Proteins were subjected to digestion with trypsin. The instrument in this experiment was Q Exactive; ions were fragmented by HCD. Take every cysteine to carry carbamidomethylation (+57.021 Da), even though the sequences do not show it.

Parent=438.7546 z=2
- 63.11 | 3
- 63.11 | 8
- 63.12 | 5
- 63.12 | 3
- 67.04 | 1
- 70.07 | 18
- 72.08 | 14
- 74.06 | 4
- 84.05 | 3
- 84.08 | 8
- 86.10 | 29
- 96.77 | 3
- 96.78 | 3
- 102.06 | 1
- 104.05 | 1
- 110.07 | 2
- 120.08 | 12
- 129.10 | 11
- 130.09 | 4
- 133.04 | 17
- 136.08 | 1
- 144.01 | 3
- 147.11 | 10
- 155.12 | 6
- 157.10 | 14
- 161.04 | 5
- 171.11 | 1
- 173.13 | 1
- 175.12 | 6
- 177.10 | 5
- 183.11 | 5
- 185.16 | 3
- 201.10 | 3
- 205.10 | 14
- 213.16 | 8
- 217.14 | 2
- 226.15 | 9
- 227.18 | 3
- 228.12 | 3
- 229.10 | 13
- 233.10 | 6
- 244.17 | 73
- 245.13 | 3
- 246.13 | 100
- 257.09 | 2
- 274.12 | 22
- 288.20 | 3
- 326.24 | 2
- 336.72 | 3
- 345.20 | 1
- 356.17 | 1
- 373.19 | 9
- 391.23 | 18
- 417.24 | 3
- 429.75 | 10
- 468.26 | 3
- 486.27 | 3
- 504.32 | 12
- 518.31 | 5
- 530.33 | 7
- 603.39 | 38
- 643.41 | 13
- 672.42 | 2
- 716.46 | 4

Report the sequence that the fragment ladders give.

The neutral mass calculated from the precursor m/z 438.7546 and charge 2+ is 875.495 Da.

y ladder, read from the C-terminal end, beginning with water plus a proton (19.018):
y1 147.11: +128.09 = K
y2 244.17: +97.06 = P
y3 391.23: +147.06 = F
y4 504.32: +113.09 = L/I
y5 603.39: +99.07 = V
y6 716.46: +113.07 = L/I
MH+ minus the last y ion: 160.04 = C(+57.02)

b ladder, read from the N-terminal end, beginning with a proton (1.007):
b2 274.12: +273.11 = perhaps C(+57.02) + L/I, or S + W (order unknown)
b3 373.19: +99.07 = V
b4 486.27: +113.08 = L/I
Difference between MH+ less water and the last b ion: 372.22 = an open gap

The matching peptide is CIVLFPK; 875.494 Da is its calculated mass. Note that the steps do not separate L from I.

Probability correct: 0.99
Peak labels: {"Imm-P": 70.07, "Imm-V": 72.08, "Imm-K-NH3": 84.08, "Imm-L/I": 86.10, "Imm-F": 120.08, "y1-H2O": 129.10, "y1-NH3": 130.09, "a1": 133.04, "y1": 147.11, "int(IV-CO)": 185.16, "int(IV)": 213.16, "int(FP-CO)": 217.14, "y2-H2O": 226.15, "y2": 244.17, "int(FP)": 245.13, "a2": 246.13, "b2": 274.12, "int(IVL)": 326.24, "a3": 345.20, "b3": 373.19, "y3": 391.23, "precursor-H2O^2": 429.75, "b4-H2O": 468.26, "b4": 486.27, "y4": 504.32, "y5": 603.39, "y6": 716.46}